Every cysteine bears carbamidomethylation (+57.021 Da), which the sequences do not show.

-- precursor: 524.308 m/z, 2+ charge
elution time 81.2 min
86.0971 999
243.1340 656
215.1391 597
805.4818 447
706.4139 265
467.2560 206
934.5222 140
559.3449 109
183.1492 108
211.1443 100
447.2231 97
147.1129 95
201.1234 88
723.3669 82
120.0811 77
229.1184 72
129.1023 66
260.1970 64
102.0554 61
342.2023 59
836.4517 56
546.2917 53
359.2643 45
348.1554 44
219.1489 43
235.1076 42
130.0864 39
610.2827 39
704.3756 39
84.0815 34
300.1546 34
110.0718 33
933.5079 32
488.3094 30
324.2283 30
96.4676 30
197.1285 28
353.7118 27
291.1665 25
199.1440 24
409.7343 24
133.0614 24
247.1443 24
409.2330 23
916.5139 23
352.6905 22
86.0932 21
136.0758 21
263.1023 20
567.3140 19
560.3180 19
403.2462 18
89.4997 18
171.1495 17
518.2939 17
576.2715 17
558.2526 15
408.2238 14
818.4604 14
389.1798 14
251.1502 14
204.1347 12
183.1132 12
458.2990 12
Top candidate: LEVFAEVIK
Reliability: very strong
Modifications: none; Monoisotopic mass: 1046.6012 Da; Intensity explained: 77%; Neutral mass: 1046.601 Da
Assigned peaks:
86.0971 999 = immonium L/I
243.1340 656 = b2+
215.1391 597 = a2+
805.4818 447 = y7+
706.4139 265 = y6+
467.2560 206 = n/a
934.5222 140 = y8+
559.3449 109 = y5+
183.1492 108 = n/a
211.1443 100 = n/a
447.2231 97 = int EVFA
147.1129 95 = y1+
201.1234 88 = int EV-CO
723.3669 82 = n/a
120.0811 77 = immonium F
229.1184 72 = int EV
129.1023 66 = y1-H2O+
260.1970 64 = y2+
102.0554 61 = immonium E
342.2023 59 = b3+
836.4517 56 = n/a
546.2917 53 = n/a
359.2643 45 = y3+
348.1554 44 = int FAE
219.1489 43 = int VF-CO
235.1076 42 = n/a
130.0864 39 = y1-NH3+
610.2827 39 = n/a
704.3756 39 = n/a
84.0815 34 = immonium K-NH3
300.1546 34 = int AEV
110.0718 33 = n/a
933.5079 32 = n/a
488.3094 30 = y4+
324.2283 30 = n/a
96.4676 30 = n/a
197.1285 28 = n/a
353.7118 27 = y6++
291.1665 25 = n/a
199.1440 24 = n/a
409.7343 24 = n/a
133.0614 24 = n/a
247.1443 24 = int VF
409.2330 23 = n/a
916.5139 23 = y8-H2O+
352.6905 22 = n/a
86.0932 21 = n/a
136.0758 21 = n/a
263.1023 20 = n/a
567.3140 19 = n/a
560.3180 19 = n/a
403.2462 18 = y7++
89.4997 18 = n/a
171.1495 17 = n/a
518.2939 17 = n/a
576.2715 17 = n/a
558.2526 15 = n/a
408.2238 14 = n/a
818.4604 14 = n/a
389.1798 14 = n/a
251.1502 14 = n/a
204.1347 12 = n/a
183.1132 12 = n/a
458.2990 12 = n/a

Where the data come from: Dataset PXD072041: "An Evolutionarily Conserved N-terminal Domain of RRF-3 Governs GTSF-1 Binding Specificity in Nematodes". Organisms in this study: Caenorhabditis briggsae and Pristionchus pacificus. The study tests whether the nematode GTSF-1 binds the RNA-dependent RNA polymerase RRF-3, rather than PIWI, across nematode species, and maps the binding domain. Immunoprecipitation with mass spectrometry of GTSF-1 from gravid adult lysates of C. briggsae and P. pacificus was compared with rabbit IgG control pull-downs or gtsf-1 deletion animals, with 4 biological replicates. Experimental condition: material: whole animals (gravid adults); genotype: wild type; treatment: IgG control (rabbit IgG); time: adult; extract: immunoprecipitation. The protease used was trypsin. Fragmentation was carried out by HCD, with Q Exactive Plus as the instrument.